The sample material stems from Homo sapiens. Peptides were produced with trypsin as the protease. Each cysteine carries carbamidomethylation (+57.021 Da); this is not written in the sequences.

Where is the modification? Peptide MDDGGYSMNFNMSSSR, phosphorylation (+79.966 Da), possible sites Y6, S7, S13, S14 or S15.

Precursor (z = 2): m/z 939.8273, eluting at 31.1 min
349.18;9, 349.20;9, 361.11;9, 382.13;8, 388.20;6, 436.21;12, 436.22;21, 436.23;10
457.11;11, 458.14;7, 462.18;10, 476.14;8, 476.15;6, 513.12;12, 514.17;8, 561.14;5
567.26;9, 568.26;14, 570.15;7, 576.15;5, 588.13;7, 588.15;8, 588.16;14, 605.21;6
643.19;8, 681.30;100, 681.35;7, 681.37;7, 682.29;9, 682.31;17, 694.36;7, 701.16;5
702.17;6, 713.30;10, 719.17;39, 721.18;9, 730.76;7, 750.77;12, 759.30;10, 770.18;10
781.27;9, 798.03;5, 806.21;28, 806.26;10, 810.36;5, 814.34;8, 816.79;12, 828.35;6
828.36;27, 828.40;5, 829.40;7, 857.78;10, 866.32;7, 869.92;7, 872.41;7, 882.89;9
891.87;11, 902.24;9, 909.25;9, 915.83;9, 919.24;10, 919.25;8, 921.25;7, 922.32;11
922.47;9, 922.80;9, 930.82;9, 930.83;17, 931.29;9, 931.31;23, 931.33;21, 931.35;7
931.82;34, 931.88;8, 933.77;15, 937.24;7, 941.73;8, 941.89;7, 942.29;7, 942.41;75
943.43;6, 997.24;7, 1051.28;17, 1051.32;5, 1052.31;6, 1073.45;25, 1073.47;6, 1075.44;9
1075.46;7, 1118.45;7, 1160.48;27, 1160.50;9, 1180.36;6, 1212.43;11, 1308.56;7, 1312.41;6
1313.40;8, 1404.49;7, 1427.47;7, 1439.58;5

The modification is located at Y6, i.e. MDDGGY[Phospho]SMNFNMSSSR. The ions b6+ at 719.17 and y10+ at 1160.48 fit Y6 and not S7. With the modification on Y6 there is a fit to y6+ at 681.30, b6+ at 719.17 and y8+ at 942.41; with it on S13 there is not. The modification must be on Y6, not on S14, to fit y6+ at 681.30, b6+ at 719.17 and y8+ at 942.41.

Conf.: very high, 99%
Annotated peaks: y3+ (349.18), y4+ (436.22), y5+ (567.26), y6+ (681.30), y7+ (828.36), y8+ (942.41), y9+ (1073.45), y10+ (1160.48), y12++ (730.76), y13++ (759.30), y14++ (816.79), b5+ (476.14), b6+ (719.17), b7+ (806.21), b8+ (937.24), b9+ (1051.28), b11+ (1312.41), y7-H2O+ (810.36), y13-NH3++ (750.77), b5-H2O+ (458.14), b6-H2O+ (701.16), b8-H2O+ (919.24), b10-H2O+ (1180.36), a8+ (909.25), p-H2O++ (930.82), p-NH3++ (931.31), Y[Phospho]SMN internal (576.15), p-NH3++ iso1 (931.82)